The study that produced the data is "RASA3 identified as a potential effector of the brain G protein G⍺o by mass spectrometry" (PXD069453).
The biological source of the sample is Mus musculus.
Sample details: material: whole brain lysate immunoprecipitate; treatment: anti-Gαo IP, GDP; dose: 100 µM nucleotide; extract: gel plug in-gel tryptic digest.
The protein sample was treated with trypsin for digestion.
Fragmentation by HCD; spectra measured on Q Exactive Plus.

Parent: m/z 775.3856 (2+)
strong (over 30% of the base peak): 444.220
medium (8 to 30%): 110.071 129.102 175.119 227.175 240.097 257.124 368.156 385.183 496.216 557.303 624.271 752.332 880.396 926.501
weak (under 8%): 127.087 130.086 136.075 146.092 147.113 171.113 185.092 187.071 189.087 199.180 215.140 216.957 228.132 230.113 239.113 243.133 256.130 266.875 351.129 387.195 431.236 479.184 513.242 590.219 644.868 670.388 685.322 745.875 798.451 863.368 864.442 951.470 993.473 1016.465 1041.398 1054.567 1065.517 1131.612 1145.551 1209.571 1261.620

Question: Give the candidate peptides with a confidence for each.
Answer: [Gln->pyro-Glu]-QQQQQQQILPGDR (prob. 90%)

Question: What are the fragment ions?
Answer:
mz,ion
175.119,y1
199.180,int. IL-CO
227.175,int. IL
240.097,b2
257.124,int. QQ
351.129,b3-NH3
368.156,b3
385.183,int. QQQ
444.220,y4
479.184,b4-NH3
496.216,b4
513.242,int. QQQQ
557.303,y5
624.271,b5
670.388,y6
752.332,b6
798.451,y7
863.368,b7-NH3
880.396,b7
926.501,y8
993.473,b8
1054.567,y9

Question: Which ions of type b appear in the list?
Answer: b2, b3, b4, b5, b6, b7 and b8.